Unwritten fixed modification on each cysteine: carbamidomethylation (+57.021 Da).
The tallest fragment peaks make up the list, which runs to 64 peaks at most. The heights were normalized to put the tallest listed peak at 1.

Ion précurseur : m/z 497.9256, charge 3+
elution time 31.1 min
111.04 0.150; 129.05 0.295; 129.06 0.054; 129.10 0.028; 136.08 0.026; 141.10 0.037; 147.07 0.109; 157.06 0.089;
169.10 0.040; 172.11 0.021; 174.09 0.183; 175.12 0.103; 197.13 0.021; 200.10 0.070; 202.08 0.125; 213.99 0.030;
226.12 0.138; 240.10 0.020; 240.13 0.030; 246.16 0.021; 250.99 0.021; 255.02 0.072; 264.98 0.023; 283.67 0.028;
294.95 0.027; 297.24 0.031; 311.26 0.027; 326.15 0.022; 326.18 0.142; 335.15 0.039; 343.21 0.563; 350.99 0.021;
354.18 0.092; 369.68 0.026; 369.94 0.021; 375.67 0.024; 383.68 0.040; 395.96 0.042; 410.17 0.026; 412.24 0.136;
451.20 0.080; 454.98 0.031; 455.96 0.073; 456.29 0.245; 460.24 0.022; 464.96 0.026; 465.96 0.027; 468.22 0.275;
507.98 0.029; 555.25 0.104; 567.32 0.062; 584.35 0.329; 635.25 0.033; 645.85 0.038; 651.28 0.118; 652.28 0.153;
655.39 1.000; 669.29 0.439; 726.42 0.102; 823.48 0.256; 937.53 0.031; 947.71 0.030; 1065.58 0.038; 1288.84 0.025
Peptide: NSPQQNPAAQIPAR
Estimated confidence: very high, 99%
Mods: none
Error: -2.7 ppm
Share of listed intensity explained: 75%
Bond coverage: 11 of 13
Protein's organism: Homo sapiens
Order taken from the database: N1-S2, P3-Q4
Peak annotations: internal-PA-CO (141.10), internal-PA (169.10), y_3++ (172.11), a_2+ (174.09), y_1+ (175.12), internal-AQ (200.10), b_2+ (202.08), internal-PQ (226.12), internal-PAA (240.13), y_2+ (246.16), y_3-NH3+ (326.18), y_3+ (343.21), internal-PQQ (354.18), b_4-NH3+ (410.17), y_8++ (412.24), y_4+ (456.29), internal-PQQN (468.22), b_5+ (555.25), y_5-NH3+ (567.32), y_5+ (584.35), y_12++ (645.85), b_6-H2O+ (651.28), b_6-NH3+ (652.28), y_6+ (655.39), b_6+ (669.29), y_7+ (726.42), y_8+ (823.48), y_9+ (937.53), y_10+ (1065.58)

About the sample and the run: The sample was taken from Homo sapiens. Ions fragmented via HCD.